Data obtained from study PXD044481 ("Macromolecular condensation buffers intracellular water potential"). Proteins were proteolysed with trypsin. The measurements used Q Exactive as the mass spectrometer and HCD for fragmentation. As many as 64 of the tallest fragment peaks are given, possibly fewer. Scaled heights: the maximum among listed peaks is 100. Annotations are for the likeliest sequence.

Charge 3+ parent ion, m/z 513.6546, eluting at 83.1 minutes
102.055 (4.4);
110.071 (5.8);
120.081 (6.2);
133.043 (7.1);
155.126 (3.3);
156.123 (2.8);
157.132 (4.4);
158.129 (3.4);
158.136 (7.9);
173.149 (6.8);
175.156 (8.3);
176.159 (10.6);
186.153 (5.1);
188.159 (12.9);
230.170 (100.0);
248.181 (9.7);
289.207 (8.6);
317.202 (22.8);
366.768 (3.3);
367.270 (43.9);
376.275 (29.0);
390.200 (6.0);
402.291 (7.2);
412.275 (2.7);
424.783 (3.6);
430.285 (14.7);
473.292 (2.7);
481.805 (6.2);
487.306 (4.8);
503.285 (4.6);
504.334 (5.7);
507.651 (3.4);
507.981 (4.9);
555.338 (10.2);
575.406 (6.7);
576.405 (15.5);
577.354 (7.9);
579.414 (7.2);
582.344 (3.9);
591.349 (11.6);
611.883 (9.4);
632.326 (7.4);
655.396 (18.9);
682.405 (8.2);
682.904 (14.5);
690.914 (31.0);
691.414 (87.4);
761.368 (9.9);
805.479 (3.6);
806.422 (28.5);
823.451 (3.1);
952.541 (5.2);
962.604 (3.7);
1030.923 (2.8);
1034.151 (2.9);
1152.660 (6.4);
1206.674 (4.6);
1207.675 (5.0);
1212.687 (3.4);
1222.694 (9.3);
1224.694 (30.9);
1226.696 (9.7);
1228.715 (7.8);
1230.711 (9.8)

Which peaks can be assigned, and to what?
376.275 = y1, 367.270 = y2^2+, 424.783 = y3^2+, 962.604 = y4, 481.805 = y4^2+, 555.338 = y5^2+, 611.883 = y6^2+, 317.202 = b1, 430.285 = b2, 577.354 = b3, 806.422 = b5, 582.344 = b6^2+, 473.292 = y4-NH3^2+, 412.275 = b2-H2O, 289.207 = a1, 402.291 = a2, 507.651 = p-H2O^3+, 507.981 = p-NH3^3+, 120.081 = imm F, 230.170 = intact tag

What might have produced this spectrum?
(+229.16)-SLFNDK(+229.16)K(+229.16)
Match probability: 0.99

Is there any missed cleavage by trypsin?
Missed cleavage count: 1; located after K6.